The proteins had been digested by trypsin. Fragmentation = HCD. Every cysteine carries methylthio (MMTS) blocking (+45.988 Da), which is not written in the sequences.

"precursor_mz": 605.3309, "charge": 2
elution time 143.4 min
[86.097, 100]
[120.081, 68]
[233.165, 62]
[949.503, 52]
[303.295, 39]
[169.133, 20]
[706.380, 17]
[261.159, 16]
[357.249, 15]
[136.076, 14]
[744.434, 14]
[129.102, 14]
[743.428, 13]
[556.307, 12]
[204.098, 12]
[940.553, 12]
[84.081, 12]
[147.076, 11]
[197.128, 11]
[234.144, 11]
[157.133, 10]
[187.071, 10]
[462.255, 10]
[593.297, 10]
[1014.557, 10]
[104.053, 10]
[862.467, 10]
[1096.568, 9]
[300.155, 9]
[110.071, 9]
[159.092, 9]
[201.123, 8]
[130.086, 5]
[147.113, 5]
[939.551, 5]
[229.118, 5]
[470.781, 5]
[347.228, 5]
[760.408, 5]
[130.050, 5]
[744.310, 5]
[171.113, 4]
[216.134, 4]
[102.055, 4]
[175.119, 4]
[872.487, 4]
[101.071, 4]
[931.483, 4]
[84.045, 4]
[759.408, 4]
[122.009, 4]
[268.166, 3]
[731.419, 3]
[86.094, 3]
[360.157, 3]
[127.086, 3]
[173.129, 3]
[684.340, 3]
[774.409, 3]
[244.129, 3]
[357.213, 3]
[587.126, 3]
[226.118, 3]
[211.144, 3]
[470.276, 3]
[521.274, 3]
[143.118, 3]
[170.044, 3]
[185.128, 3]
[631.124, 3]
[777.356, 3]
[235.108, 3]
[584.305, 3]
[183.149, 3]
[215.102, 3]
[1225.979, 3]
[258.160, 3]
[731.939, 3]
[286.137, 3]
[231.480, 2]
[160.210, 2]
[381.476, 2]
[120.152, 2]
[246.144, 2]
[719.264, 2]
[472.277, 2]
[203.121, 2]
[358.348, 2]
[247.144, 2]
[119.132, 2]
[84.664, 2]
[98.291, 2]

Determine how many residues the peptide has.
11 amino acid residues.

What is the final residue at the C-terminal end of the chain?
Residue: lysine (K).

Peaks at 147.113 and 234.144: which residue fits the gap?
The step is 87.031; serine (S) has residue mass 87.032 and matches it.

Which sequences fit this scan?
* LFSGVLMDLSK (confidence 99%)

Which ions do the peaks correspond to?
ion	m/z
L/I immonium	86.097
F immonium	120.081
a2	233.165
y9	949.503
y6	706.380
b2	261.159
y1-H2O	129.102
K-NH3 immonium	84.081
y2	234.144
y4	462.255
y5	593.297
M immonium	104.053
y8	862.467
y10	1096.568
int. LS	201.123
y1-NH3	130.086
y1	147.113
int. DL	229.118
y3	347.228
y2-H2O	216.134
y9-H2O	931.483
int. LMD	360.157
int. LS-CO	173.129
int. SGV	244.129
int. SGVL	357.213
int. SGV-H2O	226.118
int. FS	235.108

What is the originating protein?
PWWP domain-containing protein 2A (Pwwp2a, Q69Z61), residues 164 to 174.

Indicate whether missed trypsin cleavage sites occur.
Missed cleavages: none.

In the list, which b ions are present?
b2.

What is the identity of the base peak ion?
The peak at m/z 86.097 is the ion L/I immonium, which here means the immonium ion of leucine or isoleucine.